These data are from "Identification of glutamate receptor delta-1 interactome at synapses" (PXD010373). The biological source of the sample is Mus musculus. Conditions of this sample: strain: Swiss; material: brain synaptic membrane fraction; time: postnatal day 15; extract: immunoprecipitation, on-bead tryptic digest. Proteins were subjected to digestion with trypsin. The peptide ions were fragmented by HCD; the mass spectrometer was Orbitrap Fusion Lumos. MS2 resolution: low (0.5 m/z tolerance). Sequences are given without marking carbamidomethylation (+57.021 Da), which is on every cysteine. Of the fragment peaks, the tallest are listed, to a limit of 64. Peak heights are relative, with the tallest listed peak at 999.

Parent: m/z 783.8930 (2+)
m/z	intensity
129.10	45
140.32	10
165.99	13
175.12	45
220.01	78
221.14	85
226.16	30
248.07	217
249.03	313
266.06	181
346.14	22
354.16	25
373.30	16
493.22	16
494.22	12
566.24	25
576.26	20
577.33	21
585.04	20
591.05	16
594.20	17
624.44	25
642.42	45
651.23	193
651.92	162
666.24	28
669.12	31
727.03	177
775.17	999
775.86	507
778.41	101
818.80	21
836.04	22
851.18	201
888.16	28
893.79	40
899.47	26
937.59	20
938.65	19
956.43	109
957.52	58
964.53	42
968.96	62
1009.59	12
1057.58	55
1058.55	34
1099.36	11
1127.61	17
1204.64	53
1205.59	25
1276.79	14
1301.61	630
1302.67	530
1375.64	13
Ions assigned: 175.12 y1+, 248.07 b2-H2O+, 249.03 b2-NH3+, 266.06 b2+, 346.14 b3-NH3+, 373.30 y3+, 624.44 y5+, 642.42 y12-H2O++, 651.23 b6-NH3+, 775.17 precursor-H2O++, 775.86 precursor-NH3++, 899.47 y8+, 956.43 y9+, 957.52 y9+ iso1, 1204.64 y11+, 1205.59 y11+ iso1, 1301.61 y12+, 1302.67 y12+ iso1
Call: QHPFTGSTSNHVVR (confidence 0.99)
PTMs: none
Molecular formula: C67H103N23O21
Precursor error: +1.0 ppm
Intensity explained: 72%
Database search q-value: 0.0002
Protein match: Plakophilin-4 (Pkp4, Q68FH0)
Residues: 176-189
Species: Mus musculus
Precursor neutral mass: 1565.771 Da
Residues whose order the peaks leave open: Q1-H2, F4-T5, S7-S9, N10-H11